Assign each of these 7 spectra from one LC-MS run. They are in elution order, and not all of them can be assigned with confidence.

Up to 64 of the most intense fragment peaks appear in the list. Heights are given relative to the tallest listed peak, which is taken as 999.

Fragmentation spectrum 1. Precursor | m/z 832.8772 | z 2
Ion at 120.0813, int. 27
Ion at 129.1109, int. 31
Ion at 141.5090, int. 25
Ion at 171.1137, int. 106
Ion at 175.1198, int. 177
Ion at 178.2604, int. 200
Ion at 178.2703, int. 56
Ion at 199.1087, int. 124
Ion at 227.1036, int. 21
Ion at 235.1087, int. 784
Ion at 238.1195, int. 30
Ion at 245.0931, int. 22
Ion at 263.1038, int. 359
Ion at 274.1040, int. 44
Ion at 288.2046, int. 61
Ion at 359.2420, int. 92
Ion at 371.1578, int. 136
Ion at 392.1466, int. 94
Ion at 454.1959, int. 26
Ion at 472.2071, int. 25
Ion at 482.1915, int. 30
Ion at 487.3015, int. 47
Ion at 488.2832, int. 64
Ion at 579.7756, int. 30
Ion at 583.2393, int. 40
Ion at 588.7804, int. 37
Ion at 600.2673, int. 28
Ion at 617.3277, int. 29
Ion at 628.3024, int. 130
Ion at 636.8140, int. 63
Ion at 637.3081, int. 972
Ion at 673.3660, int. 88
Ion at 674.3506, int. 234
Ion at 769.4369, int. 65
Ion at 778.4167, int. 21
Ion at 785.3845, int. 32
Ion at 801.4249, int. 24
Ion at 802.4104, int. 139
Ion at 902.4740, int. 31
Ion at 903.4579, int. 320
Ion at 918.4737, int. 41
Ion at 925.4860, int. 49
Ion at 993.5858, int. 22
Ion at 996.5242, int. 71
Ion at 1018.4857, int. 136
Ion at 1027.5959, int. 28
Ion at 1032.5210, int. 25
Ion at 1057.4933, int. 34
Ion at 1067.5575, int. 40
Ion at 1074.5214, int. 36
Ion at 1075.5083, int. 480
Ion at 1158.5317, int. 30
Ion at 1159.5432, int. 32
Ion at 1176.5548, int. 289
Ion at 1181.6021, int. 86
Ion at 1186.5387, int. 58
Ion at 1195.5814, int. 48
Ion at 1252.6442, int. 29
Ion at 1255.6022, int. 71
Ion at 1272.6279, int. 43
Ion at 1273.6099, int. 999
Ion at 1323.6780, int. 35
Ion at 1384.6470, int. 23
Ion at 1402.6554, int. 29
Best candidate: DFEPTGDTQGEQ[Deamidated]AIR
P(correct): 95%
Other possibilities: -
Backbone bonds with an ion: 13 of 14; Protein match: Probable outer membrane lipoprotein (RHE_CH00187, Q2KDS5); Residues: 60-74; Neutral mass: 1663.740 Da
Fragment annotation: 120.0813 -> imm. F, 171.1137 -> PT-CO internal, 175.1198 -> y1+, 199.1087 -> PT internal, 227.1036 -> EP internal, 235.1087 -> a2+, 245.0931 -> b2-H2O+, 263.1038 -> b2+, 274.1040 -> TGD internal, 288.2046 -> y2+, 359.2420 -> y3+, 371.1578 -> PTGD internal, 392.1466 -> b3+, 472.2071 -> PTGDT internal, 488.2832 -> y4+, 579.7756 -> y11-H2O++, 588.7804 -> y11++, 600.2673 -> PTGDTQ internal, 617.3277 -> y5+, 628.3024 -> y12-H2O++, 637.3081 -> y12++, 674.3506 -> y6+, 785.3845 -> y7-NH3+, 802.4104 -> y7+, 903.4579 -> y8+, 1018.4857 -> y9+, 1057.4933 -> y10-H2O+, 1075.5083 -> y10+, 1176.5548 -> y11+, 1255.6022 -> y12-H2O+, 1273.6099 -> y12+, 1384.6470 -> y13-H2O+, 1402.6554 -> y13+

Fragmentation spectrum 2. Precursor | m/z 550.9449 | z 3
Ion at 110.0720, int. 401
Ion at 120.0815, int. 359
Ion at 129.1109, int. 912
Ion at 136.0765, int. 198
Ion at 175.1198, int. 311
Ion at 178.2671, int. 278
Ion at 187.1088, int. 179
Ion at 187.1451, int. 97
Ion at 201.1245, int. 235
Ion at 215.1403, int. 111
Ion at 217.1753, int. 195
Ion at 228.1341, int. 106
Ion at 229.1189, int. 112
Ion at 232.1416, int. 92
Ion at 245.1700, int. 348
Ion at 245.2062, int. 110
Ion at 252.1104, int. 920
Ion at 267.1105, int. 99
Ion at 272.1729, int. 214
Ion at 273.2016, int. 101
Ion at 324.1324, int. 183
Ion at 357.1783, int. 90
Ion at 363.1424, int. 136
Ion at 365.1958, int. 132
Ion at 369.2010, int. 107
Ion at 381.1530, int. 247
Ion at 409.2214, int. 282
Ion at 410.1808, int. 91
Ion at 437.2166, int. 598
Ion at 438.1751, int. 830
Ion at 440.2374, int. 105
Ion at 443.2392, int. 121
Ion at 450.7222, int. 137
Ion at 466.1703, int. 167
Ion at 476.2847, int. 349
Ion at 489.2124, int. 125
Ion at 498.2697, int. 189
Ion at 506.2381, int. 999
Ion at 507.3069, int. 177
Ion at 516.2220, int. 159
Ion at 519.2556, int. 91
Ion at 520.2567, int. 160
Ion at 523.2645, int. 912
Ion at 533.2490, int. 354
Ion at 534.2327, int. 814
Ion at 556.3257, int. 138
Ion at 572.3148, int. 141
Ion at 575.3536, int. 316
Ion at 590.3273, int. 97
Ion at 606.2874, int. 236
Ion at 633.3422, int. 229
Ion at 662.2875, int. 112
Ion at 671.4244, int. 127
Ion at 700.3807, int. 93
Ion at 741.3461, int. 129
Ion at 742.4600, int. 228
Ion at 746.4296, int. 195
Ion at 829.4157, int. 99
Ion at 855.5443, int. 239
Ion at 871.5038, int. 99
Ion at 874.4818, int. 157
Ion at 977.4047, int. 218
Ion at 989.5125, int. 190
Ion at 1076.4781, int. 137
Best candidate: FADLHN[Deamidated]DYVVSLTR
P(correct): 35%
Other possibilities: -
Neutral mass: 1649.813 Da
Fragment annotation: 110.0720 -> imm. H, 120.0815 -> imm. F, 136.0765 -> imm. Y, 175.1198 -> y1+, 476.2847 -> y4+, 575.3536 -> y5+, 977.4047 -> b8+, 1076.4781 -> b9+

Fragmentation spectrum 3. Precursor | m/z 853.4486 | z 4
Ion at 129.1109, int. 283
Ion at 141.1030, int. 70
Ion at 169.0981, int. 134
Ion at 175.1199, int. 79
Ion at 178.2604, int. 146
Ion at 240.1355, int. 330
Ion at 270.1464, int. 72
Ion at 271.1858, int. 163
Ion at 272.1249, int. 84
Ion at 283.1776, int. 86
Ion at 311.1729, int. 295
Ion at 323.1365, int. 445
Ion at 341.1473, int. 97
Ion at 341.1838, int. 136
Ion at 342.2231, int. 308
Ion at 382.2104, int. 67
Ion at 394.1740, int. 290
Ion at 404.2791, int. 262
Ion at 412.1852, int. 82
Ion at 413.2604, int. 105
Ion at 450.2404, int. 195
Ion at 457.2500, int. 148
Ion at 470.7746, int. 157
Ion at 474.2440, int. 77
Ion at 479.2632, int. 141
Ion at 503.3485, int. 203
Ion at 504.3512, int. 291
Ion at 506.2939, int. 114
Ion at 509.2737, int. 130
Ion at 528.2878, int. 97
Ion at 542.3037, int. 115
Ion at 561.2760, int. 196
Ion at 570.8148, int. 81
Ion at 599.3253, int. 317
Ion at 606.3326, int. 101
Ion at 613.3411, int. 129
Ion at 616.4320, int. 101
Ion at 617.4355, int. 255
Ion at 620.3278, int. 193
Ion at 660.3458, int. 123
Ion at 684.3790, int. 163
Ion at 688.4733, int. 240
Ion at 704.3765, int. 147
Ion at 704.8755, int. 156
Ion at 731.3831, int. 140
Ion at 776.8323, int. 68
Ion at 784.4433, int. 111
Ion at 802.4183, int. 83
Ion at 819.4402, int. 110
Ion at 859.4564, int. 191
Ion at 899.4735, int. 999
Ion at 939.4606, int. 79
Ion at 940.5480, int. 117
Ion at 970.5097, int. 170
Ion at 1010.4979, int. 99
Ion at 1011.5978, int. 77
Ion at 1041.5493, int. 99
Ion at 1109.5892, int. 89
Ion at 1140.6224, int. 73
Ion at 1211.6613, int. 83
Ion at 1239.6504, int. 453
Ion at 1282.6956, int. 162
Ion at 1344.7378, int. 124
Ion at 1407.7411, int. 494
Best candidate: AEAASAPKADAAPAKAEAAPAAAPAPTAAPAAVSAGGNR at M+1
P(correct): 90%
Other possibilities: -
Backbone bonds with an ion: 13 of 38; Protein match: Acetyltransferase component of pyruvate dehydrogenase complex (pdhB, Q2K8W5); Residues: 99-137; Neutral mass: 3409.765 Da (M+1 peak)
Fragment annotation: 175.1199 -> y1+, 240.1355 -> AAP internal, 270.1464 -> APT internal, 272.1249 -> b3+, 311.1729 -> AAPA internal, 341.1838 -> APTA internal, 412.1852 -> b5-H2O+, 450.2404 -> y10++, 474.2440 -> y5+, 479.2632 -> PAAAPA internal, 509.2737 -> PAPTAA internal, 561.2760 -> y6+, 620.3278 -> y14++, 660.3458 -> y7+, 704.3765 -> y16++, 704.8755 -> y16++ iso1, 731.3831 -> y8+, 802.4183 -> y9+, 859.4564 -> y20++, 899.4735 -> y10+, 970.5097 -> y11+, 1041.5493 -> y12+, 1239.6504 -> y14+, 1407.7411 -> y16+

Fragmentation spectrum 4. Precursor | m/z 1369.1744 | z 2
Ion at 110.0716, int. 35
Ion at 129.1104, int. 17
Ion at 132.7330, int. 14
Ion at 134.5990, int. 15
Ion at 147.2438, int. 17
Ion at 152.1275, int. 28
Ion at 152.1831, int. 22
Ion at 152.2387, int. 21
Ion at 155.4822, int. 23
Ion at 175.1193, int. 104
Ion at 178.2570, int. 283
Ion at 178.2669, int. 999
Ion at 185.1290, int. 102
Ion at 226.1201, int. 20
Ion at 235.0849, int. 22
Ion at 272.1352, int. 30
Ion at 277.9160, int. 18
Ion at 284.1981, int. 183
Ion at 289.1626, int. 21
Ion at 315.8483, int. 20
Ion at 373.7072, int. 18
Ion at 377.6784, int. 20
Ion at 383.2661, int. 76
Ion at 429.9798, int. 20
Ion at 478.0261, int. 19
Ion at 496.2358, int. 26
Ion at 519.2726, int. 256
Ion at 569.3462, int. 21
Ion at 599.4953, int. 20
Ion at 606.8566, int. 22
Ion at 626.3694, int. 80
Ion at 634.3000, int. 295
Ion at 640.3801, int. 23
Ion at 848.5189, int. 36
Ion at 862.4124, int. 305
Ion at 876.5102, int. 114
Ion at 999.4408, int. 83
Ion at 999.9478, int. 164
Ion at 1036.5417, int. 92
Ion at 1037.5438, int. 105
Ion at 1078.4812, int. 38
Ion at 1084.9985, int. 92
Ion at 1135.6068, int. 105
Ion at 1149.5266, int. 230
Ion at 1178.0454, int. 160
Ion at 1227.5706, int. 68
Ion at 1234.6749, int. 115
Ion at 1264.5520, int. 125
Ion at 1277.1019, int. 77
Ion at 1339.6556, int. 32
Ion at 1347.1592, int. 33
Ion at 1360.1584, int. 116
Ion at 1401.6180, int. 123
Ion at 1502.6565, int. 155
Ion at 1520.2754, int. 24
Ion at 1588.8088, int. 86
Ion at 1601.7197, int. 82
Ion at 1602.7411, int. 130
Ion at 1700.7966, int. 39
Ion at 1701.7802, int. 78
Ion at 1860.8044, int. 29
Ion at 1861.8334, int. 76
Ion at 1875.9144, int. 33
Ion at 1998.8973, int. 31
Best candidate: LAVVWGLHC[Carbamidomethyl]VVTHDATDLDDMVNR at M+1
P(correct): 99%
Other possibilities: -
Backbone bonds with an ion: 19 of 23; Protein match: Pyruvate kinase (pykA, Q2K4D8); Residues: 410-433; Neutral mass: 2736.334 Da (M+1 peak)
Fragment annotation: 110.0716 -> imm. H, 175.1193 -> y1+, 185.1290 -> b2+, 272.1352 -> y2-NH3+, 284.1981 -> b3+, 289.1626 -> y2+, 383.2661 -> b4+, 496.2358 -> HC[Carbamidomethyl]VV internal, 519.2726 -> y4+, 569.3462 -> b5+, 626.3694 -> b6+, 634.3000 -> y5+, 848.5189 -> a8+, 862.4124 -> y7+, 876.5102 -> b8+, 999.4408 -> y17++, 999.9478 -> y17++ iso1, 1036.5417 -> b9+, 1037.5438 -> b9+ iso1, 1078.4812 -> y9+, 1135.6068 -> b10+, 1149.5266 -> y10+, 1234.6749 -> b11+, 1264.5520 -> y11+, 1360.1584 -> precursor-NH3++, 1401.6180 -> y12+, 1502.6565 -> y13+, 1601.7197 -> y14+, 1700.7966 -> y15+

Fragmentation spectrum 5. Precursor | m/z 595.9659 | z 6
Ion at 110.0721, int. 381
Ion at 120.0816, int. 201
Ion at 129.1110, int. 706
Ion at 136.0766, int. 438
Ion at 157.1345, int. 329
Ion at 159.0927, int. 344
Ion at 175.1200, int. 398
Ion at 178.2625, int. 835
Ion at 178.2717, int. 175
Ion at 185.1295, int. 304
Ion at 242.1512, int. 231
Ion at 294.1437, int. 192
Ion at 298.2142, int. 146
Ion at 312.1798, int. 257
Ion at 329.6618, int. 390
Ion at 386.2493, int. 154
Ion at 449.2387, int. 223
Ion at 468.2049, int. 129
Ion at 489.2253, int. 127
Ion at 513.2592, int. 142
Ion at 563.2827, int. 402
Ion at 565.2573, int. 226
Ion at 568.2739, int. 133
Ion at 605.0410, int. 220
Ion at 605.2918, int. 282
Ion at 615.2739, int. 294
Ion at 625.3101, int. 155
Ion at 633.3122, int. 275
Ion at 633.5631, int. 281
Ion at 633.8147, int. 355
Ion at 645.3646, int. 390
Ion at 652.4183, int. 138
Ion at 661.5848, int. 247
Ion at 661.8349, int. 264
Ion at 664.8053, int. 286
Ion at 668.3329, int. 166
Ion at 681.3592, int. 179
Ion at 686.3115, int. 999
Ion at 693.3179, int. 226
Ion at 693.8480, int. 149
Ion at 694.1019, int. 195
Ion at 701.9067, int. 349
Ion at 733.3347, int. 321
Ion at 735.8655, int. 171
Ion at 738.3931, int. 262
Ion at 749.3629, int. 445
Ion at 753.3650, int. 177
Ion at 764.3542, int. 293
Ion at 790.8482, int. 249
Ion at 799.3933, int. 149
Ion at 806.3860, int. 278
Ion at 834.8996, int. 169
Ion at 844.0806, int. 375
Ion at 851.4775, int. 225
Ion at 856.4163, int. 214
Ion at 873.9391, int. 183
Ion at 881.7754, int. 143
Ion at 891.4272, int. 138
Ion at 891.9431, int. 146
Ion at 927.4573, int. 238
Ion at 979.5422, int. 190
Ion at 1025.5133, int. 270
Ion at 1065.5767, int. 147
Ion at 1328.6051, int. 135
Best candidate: AVHC[Carbamidomethyl]FAIGALLGRPGAADLVDHGMDYLWNHHR at M+1
P(correct): 99%
Other possibilities: -
Backbone bonds with an ion: 17 of 31; Protein match: Hypothetical conserved protein (RHE_CH02902, Q2K666); Residues: 70-101; Neutral mass: 3569.752 Da (M+1 peak)
Fragment annotation: 110.0721 -> imm. H, 120.0816 -> imm. F, 136.0766 -> imm. Y, 157.1345 -> AI-CO internal, 159.0927 -> imm. W, 175.1200 -> y1+, 185.1295 -> AI internal, 242.1512 -> AIG internal, 298.2142 -> ALL internal, 312.1798 -> y2+, 449.2387 -> y3+, 468.2049 -> b4+, 489.2253 -> y11+++, 513.2592 -> y7++, 563.2827 -> y4+, 615.2739 -> b5+, 664.8053 -> y10++, 686.3115 -> b6+, 733.3347 -> y11++, 749.3629 -> y5+, 790.8482 -> y12++, 799.3933 -> b7+, 806.3860 -> y21+++, 844.0806 -> y22+++, 856.4163 -> b8+, 881.7754 -> y23+++, 927.4573 -> b9+, 1025.5133 -> y7+, 1328.6051 -> y10+

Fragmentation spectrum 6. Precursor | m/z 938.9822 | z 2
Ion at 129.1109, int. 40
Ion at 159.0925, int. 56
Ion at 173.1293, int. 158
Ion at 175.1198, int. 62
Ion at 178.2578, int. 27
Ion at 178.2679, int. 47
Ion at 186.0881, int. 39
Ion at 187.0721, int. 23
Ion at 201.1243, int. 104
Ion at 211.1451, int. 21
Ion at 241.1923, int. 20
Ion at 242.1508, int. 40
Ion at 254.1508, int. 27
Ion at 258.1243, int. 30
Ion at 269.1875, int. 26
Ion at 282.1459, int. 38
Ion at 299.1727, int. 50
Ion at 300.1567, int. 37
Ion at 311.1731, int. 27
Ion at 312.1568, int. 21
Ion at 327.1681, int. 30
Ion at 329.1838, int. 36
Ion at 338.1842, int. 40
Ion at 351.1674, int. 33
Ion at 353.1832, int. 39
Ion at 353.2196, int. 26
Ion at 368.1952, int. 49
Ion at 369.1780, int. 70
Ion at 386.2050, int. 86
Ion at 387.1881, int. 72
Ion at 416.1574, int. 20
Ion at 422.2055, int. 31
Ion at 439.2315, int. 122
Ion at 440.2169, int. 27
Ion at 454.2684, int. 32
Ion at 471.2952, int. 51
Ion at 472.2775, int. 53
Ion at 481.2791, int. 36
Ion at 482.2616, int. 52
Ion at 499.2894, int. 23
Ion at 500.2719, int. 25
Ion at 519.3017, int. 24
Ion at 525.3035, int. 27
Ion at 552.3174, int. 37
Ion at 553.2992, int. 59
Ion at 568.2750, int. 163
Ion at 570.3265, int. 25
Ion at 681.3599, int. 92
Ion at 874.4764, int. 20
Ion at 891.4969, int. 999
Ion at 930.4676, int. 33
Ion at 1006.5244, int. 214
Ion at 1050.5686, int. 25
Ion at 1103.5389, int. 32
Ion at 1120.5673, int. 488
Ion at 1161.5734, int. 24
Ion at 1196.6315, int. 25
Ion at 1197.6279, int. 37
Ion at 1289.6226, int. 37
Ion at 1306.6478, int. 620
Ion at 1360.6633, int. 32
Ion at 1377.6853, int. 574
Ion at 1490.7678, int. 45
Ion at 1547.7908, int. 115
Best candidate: SLQGLAWNDPIIETYR at M+1
P(correct): 90%
Other possibilities: -
Backbone bonds with an ion: 13 of 15; Protein match: Monophenol monooxygenase protein (RHE_PD00076, Q8KIL0); Residues: 147-162; Neutral mass: 1875.950 Da (M+1 peak)
Fragment annotation: 159.0925 -> imm. W, 173.1293 -> a2+, 175.1198 -> y1+, 186.0881 -> QG internal, 201.1243 -> b2+, 211.1451 -> PI internal, 242.1508 -> LQ internal, 258.1243 -> AW internal, 299.1727 -> LQG internal, 311.1731 -> b3-H2O+, 312.1568 -> b3-NH3+, 329.1838 -> b3+, 338.1842 -> y2+, 368.1952 -> b4-H2O+, 369.1780 -> b4-NH3+, 386.2050 -> b4+, 416.1574 -> WND internal, 422.2055 -> y3-NH3+, 439.2315 -> y3+, 440.2169 -> NDPI internal, 471.2952 -> a5+, 481.2791 -> b5-H2O+, 482.2616 -> b5-NH3+, 499.2894 -> b5+, 552.3174 -> b6-H2O+, 553.2992 -> b6-NH3+, 568.2750 -> y4+, 570.3265 -> b6+, 681.3599 -> y5+, 874.4764 -> y7-NH3+, 891.4969 -> y7+, 1006.5244 -> y8+, 1103.5389 -> y9-NH3+, 1120.5673 -> y9+, 1289.6226 -> y10-NH3+, 1306.6478 -> y10+, 1360.6633 -> y11-NH3+, 1377.6853 -> y11+, 1490.7678 -> y12+, 1547.7908 -> y13+

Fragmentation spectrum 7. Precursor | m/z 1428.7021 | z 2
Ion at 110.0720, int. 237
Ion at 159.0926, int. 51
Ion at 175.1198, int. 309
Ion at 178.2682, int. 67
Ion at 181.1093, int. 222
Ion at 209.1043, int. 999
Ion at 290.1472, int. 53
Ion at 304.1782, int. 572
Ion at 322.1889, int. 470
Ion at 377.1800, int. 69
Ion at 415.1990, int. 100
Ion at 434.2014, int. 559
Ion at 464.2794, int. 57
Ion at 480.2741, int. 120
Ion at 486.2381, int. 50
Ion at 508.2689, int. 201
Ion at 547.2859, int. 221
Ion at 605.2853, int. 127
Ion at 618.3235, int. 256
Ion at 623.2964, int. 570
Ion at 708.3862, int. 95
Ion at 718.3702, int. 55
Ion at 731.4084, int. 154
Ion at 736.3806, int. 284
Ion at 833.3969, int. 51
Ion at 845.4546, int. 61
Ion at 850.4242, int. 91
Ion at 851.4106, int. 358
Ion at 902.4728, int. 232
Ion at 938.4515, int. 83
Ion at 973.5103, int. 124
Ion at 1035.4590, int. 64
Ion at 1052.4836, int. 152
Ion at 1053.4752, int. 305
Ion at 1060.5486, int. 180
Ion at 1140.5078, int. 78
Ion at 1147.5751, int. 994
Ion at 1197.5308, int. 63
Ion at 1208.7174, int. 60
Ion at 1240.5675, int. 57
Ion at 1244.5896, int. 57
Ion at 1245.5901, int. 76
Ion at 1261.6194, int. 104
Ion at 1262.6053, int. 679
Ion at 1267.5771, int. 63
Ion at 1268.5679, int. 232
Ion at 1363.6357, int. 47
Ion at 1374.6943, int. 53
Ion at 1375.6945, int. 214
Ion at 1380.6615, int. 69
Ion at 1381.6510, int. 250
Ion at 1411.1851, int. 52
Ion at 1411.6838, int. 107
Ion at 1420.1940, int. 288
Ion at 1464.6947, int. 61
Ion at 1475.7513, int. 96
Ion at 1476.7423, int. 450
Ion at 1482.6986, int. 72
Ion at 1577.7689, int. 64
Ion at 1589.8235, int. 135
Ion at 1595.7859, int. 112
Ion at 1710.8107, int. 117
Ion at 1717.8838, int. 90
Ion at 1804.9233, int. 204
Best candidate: HALWDLN[Deamidated]SDSGAITLNSSAGNLAIGSDR
P(correct): 75%
Other possibilities: -
Neutral mass: 2855.390 Da
Fragment annotation: 110.0720 -> imm. H, 159.0926 -> imm. W, 175.1198 -> y1+, 181.1093 -> a2+, 209.1043 -> b2+, 290.1472 -> y2+, 304.1782 -> b3-H2O+, 322.1889 -> b3+, 377.1800 -> y3+, 415.1990 -> LWD internal, 434.2014 -> y4+, 480.2741 -> a4+, 486.2381 -> ALWD internal, 508.2689 -> b4+, 547.2859 -> y5+, 605.2853 -> b5-H2O+, 618.3235 -> y6+, 623.2964 -> b5+, 708.3862 -> a6+, 718.3702 -> b6-H2O+, 731.4084 -> y7+, 736.3806 -> b6+, 833.3969 -> b7-H2O+, 845.4546 -> y8+, 851.4106 -> b7+, 902.4728 -> y9+, 973.5103 -> y10+, 1035.4590 -> b9-H2O+, 1053.4752 -> b9+, 1060.5486 -> y11+, 1140.5078 -> b10+, 1147.5751 -> y12+, 1197.5308 -> b11+, 1240.5675 -> a12+, 1244.5896 -> y13-NH3+, 1245.5901 -> y13-NH3+ iso1, 1261.6194 -> y13+, 1268.5679 -> b12+, 1363.6357 -> b13-H2O+, 1374.6943 -> y14+, 1381.6510 -> b13+, 1420.1940 -> precursor-NH3++, 1464.6947 -> b14-H2O+, 1475.7513 -> y15+, 1482.6986 -> b14+, 1577.7689 -> b15-H2O+, 1595.7859 -> b15+

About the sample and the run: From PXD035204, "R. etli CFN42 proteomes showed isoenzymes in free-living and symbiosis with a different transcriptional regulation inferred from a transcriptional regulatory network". The sample was taken from Rhizobium etli CFN 42. Cells lysed in urea/CHAPS, reduced, alkylated with IAA, ethanol-precipitated, lysines chemically acetylated, trypsin-digested, SDC removed; nano-LC-MS/MS on Orbitrap, MaxQuant label-free identification. Recorded for this sample: strain: CFN42; material: bacteroids from root nodules; setting: symbiosis with Phaseolus vulgaris; time: 18 days post-inoculation. Protein digestion was performed with trypsin. Recorded with HCD fragmentation (instrument: LTQ).